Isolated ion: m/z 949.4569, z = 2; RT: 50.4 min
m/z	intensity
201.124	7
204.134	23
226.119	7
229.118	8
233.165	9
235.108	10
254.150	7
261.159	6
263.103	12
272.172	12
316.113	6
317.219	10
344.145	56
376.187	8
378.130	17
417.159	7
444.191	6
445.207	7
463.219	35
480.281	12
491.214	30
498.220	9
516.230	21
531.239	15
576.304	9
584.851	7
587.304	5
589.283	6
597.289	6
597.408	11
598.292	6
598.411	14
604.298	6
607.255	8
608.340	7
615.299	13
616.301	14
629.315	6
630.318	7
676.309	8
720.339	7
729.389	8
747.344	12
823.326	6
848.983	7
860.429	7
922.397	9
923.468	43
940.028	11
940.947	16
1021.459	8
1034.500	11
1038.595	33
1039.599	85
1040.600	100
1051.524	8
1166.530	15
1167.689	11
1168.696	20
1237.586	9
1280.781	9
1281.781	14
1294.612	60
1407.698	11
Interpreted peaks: a2+ 201.124, y2+ 204.134, b2+ 229.118, y3+ 317.219, b3+ 344.145, internal DFI 376.187, internal DDF 378.130, internal QPSM 444.191, a4+ 463.219, y4+ 480.281, b4+ 491.214, a5+ 576.304, b5+ 604.298, internal PSMQY 607.255, y5+ 608.340, internal PSMQYI 720.339, y8+ 923.468, p-NH3++ 940.947, y9-NH3+ 1034.500, y9+ 1051.524, y11+ 1237.586, y12+ 1294.612, y13+ 1407.698
Leading candidate: LDDFIGADQPSMQYIGK (99%)
Elemental formula: C84H128N20O28S; Error: +3.4 ppm; Intensity explained: 41%; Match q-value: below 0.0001; From protein: Signal peptide peptidase SppA (sppA, A0A6L9JET4); Position in protein: 120-136; Stretches of unproven order: L1-D2, A7-D8, P10-M12, G16-K17

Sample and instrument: The sample was sourced from Photorhabdus laumondii. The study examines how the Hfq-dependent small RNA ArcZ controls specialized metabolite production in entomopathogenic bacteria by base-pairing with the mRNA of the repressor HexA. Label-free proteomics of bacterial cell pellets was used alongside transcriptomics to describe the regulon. Peptides were produced with trypsin as the protease. Measurements were performed with Q Exactive as the instrument.